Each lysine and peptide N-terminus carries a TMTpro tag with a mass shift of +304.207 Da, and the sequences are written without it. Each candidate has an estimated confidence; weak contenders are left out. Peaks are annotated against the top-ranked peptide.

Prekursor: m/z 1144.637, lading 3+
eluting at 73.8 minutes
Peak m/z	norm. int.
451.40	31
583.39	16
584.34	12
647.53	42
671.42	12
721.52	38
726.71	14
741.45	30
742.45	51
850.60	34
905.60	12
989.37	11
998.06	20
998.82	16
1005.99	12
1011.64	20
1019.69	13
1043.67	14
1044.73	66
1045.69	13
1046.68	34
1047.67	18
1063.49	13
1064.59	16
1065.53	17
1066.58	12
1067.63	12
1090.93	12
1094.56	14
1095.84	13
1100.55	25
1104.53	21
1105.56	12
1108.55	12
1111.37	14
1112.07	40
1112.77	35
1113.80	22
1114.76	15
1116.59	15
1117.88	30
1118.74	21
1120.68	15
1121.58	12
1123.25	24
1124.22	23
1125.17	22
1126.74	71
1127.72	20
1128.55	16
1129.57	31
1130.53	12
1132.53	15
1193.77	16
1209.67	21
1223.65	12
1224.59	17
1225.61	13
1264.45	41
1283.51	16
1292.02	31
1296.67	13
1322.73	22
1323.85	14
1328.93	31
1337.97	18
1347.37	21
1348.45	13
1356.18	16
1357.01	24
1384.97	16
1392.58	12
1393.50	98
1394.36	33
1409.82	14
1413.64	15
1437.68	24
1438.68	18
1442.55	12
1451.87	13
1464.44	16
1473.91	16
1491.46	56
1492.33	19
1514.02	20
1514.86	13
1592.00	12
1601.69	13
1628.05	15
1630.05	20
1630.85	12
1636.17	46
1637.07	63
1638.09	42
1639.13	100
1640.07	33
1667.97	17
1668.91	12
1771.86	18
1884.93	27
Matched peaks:
451.40 → y1
647.53 → y3
905.60 → y5
1337.97 → y6
1451.87 → y7
726.71 → y7^2
1667.97 → y9
998.06 → y12^2
1112.07 → y14^2
1193.77 → y15^2
1292.02 → y17^2
1464.44 → y20^2
1514.02 → y21^2
721.52 → b4
850.60 → b5
1046.68 → b7
1209.67 → b8
1322.73 → b9
1264.45 → b17^2
1328.93 → b18^2
1393.50 → b19^2
1491.46 → b21^2
1409.82 → a10
1047.67 → b7 iso1
1323.85 → b9 iso1
1668.91 → y9 iso1
Best hit: TVTDEPVYIDLTLSENKEEPVK
How sure: confident, 99%
Mods: only the fixed ones
Molecular formula: C135[13C]21H254N28[15N]6O50
Share of listed intensity explained: 31%
From protein: WD repeat-containing protein 43 (WDR43, Q15061)
Taxon: Homo sapiens
Observed mass: 3430.889 Da
Peptide ends: one end was not made by the enzyme
Residues the ladder does not order: T3-D4, P6-V7, L11-L13, S14-E15, P20-V21

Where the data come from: The sample analysed here came from Homo sapiens. HEK293T cells were subjected to Torin1 treatment or withdrawal of single amino acids, and newly synthesized proteins were labelled with azidohomoalanine, enriched on streptavidin and quantified by TMTpro 16plex. Recorded for this sample: strain: HEK293T; material: cultured cells; extract: AHA-labelled newly synthesized proteins, streptavidin enrichment. Proteolytic enzyme: trypsin. The spectra come from Orbitrap Fusion Lumos, and fragmentation was by CID. Fragment m/z values are accurate only to about 0.5.